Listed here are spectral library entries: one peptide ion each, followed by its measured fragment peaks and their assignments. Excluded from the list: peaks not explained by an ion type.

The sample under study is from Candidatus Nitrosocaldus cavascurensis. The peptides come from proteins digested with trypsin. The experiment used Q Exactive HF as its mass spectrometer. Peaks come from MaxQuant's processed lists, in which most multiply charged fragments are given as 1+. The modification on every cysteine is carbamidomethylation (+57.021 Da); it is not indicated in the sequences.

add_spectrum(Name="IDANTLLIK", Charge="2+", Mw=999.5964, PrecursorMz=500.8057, peak_mz=[84.0812, 86.0968, 129.1023, 130.0862, 147.1127, 201.1233, 229.1180, 260.1964, 287.1345, 373.2799, 400.2178, 402.1610, 442.2680, 486.3637, 497.2335, 515.2430, 587.4114, 610.3132, 628.3309, 701.4536, 772.4916, 887.5187], I=[35, 1000, 49, 35, 82, 146, 176, 63, 33, 79, 29, 18, 26, 23, 36, 41, 20, 42, 40, 30, 148, 283], annotation=["immonium K-NH3", "immonium L/I", "y(1)-H2O", "y(1)-NH3", "y(1)", "a(2)", "b(2)", "y(2)", "int. ANT", "y(3)", "int. ANTL", "int. DANT", "int. NTLL", "y(4)", "b(5)-H2O", "b(5)", "y(5)", "b(6)-H2O", "b(6)", "y(6)", "y(7)", "y(8)"])
Estimated confidence: near certain

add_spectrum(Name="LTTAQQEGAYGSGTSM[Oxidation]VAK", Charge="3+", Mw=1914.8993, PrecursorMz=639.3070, peak_mz=[136.0759, 145.0610, 147.1129, 173.0923, 187.1445, 193.0977, 197.1289, 200.1035, 215.1393, 218.1504, 221.0922, 240.0979, 257.1246, 258.1089, 298.1762, 301.1511, 315.1300, 317.2185, 326.6706, 369.2124, 386.1667, 387.2248, 464.2543, 487.2882, 515.2830, 551.2863, 588.3373, 643.3448, 645.3574, 652.3340, 691.3451, 709.3549, 732.3882, 754.3747, 772.3837, 778.3762, 789.4120, 796.3880, 811.3937, 812.3857, 829.4065, 835.3986, 853.4091, 882.4282, 900.4434, 952.4731, 998.4608, 1016.4713, 1126.5208, 1144.5394], I=[1000, 40, 56, 28, 99, 26, 28, 30, 80, 62, 66, 52, 44, 45, 84, 38, 35, 50, 25, 40, 38, 32, 29, 49, 50, 128, 48, 48, 141, 132, 88, 342, 135, 41, 61, 166, 356, 275, 39, 33, 172, 331, 670, 145, 204, 117, 164, 186, 25, 38], annotation=["immonium Y", "int. GS", "y(1)", "int. TA", "a(2)", "int. YG-CO", "b(2)-H2O", "int. AQ", "b(2)", "y(2)", "int. YG", "int. QE-H2O", "int. QQ", "int. QE", "b(3)-H2O", "int. TAQ", "int. QEG", "y(3)", "y(6) 2+", "b(4)-H2O", "int. QQE", "b(4)", "y(4)", "a(5)", "b(5)", "y(5)", "y(6)-CH4SO", "b(6)", "y(7)-CH4SO", "y(6)", "y(7)-H2O", "y(7)", "y(8)-CH4SO", "b(7)-H2O", "b(7)", "y(8)-H2O", "y(9)-CH4SO", "y(8)", "b(8)-H2O", "b(8)-NH3", "b(8)", "y(9)-H2O", "y(9)", "b(9)-H2O", "b(9)", "y(10)-CH4SO", "y(10)-H2O", "y(10)", "y(12)-H2O", "y(12)"])
Estimated confidence: near certain

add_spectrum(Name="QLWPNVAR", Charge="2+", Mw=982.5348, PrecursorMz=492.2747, peak_mz=[70.0656, 72.0813, 84.0448, 86.0969, 101.0713, 159.0916, 171.1126, 175.1189, 212.1026, 214.1548, 224.1392, 225.1231, 242.1498, 246.1561, 311.1707, 345.2243, 371.7028, 410.2179, 411.1999, 428.2298, 442.2408, 459.2674, 539.2928, 556.3195, 725.3732, 742.3986, 855.4807], I=[109, 49, 27, 105, 30, 357, 10, 79, 46, 212, 184, 19, 85, 29, 42, 33, 13, 31, 34, 32, 14, 74, 65, 1000, 66, 435, 23], annotation=["immonium P", "immonium V", "immonium Q-NH3", "immonium L/I", "a(1)", "immonium W", "int. VA", "y(1)", "int. PN", "a(2)", "b(2)-H2O", "b(2)-NH3", "b(2)", "y(2)", "int. PNV", "y(3)", "y(6) 2+", "b(3)-H2O", "b(3)-NH3", "b(3)", "y(4)-NH3", "y(4)", "y(5)-NH3", "y(5)", "y(6)-NH3", "y(6)", "y(7)"])
Estimated confidence: near certain

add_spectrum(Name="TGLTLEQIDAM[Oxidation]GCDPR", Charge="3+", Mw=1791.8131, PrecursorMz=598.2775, peak_mz=[159.0766, 175.1191, 185.0921, 187.1440, 201.1233, 213.0868, 215.1391, 229.1181, 240.0978, 258.1078, 272.1720, 355.1978, 371.1927, 373.2082, 468.2816, 486.2915, 604.2510, 615.3355, 725.3801, 743.3928, 751.2844, 758.3245, 822.3238, 873.3536, 937.3517], I=[56, 106, 35, 102, 29, 44, 60, 30, 49, 39, 1000, 86, 31, 54, 42, 33, 216, 35, 57, 62, 63, 29, 75, 77, 128], annotation=["b(2)", "y(1)", "int. DP-CO", "int. LT-CO", "int. ID-CO", "int. DP", "int. LT", "int. ID", "int. EQ-H2O", "int. EQ", "y(2)", "b(4)-H2O", "int. LEQ", "b(4)", "b(5)-H2O", "b(5)", "y(5)", "b(6)", "b(7)-H2O", "b(7)", "y(6)", "y(7)-CH4SO", "y(7)", "y(8)-CH4SO", "y(8)"])
Estimated confidence: near certain

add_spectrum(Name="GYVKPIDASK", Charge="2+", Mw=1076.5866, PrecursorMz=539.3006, peak_mz=[84.0812, 86.0968, 101.1076, 129.1022, 130.0862, 136.0756, 147.1127, 183.1491, 193.0971, 211.1441, 216.1340, 221.0919, 228.1705, 234.1447, 305.1812, 320.1600, 326.1704, 397.2078, 420.2086, 454.2646, 484.2398, 533.2908, 612.3335, 630.3447, 740.4266, 741.4157, 758.4396, 773.4195, 844.4569, 857.5073, 931.4844, 1020.5708, 1077.5966], I=[203, 39, 21, 1000, 87, 101, 144, 71, 365, 76, 52, 386, 147, 117, 164, 72, 84, 96, 97, 52, 61, 24, 95, 945, 64, 25, 403, 66, 35, 153, 20, 26, 510], annotation=["immonium K-NH3", "immonium L/I", "immonium K", "y(1)-H2O", "y(1)-NH3", "immonium Y", "y(1)", "int. PI-CO", "a(2)", "int. PI", "y(2)-H2O", "b(2)", "int. VK", "y(2)", "y(3)", "b(3)", "int. PID", "int. PIDA", "y(4)", "int. KPID", "int. PIDAS", "y(5)", "y(6)-H2O", "y(6)", "y(7)-H2O", "y(7)-NH3", "y(7)", "b(7)", "b(8)", "y(8)", "b(9)", "y(9)", "precursor"])
Estimated confidence: near certain